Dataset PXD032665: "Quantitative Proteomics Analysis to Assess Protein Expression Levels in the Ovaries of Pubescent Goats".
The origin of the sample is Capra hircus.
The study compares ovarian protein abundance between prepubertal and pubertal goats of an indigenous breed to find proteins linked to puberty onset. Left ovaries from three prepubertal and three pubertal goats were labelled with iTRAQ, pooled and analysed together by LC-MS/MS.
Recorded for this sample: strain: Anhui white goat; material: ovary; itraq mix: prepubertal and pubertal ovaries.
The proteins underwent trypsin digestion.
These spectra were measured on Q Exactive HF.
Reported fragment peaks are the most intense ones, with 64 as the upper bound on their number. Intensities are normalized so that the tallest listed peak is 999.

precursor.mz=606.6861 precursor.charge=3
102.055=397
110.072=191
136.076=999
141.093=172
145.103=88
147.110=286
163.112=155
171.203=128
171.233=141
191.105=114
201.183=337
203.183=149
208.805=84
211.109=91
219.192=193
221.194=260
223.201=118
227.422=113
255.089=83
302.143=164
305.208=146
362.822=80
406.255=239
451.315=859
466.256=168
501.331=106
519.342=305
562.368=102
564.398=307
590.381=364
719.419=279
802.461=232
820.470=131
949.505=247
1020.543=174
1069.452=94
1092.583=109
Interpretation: (itraq8)-TIAETEAAYLK(itraq8)
Confidence: 99%
Other contenders: -
PTMs: an iTRAQ 8-plex tag on the N-terminus and an iTRAQ 8-plex tag on K11; Molecular formula: C68[13C]14H136N18[15N]2O25; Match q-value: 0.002; Neutral mass: 1817.036 Da
Matched peaks:
* 102.055 = E immonium
* 136.076 = Y immonium
* 305.208 = whole tag
* 406.255 = b1
* 451.315 = y1
* 501.331 = b2-18
* 519.342 = b2
* 564.398 = y2
* 590.381 = b3
* 719.419 = b4
* 802.461 = b5-18
* 820.470 = b5
* 949.505 = b6
* 1020.543 = b7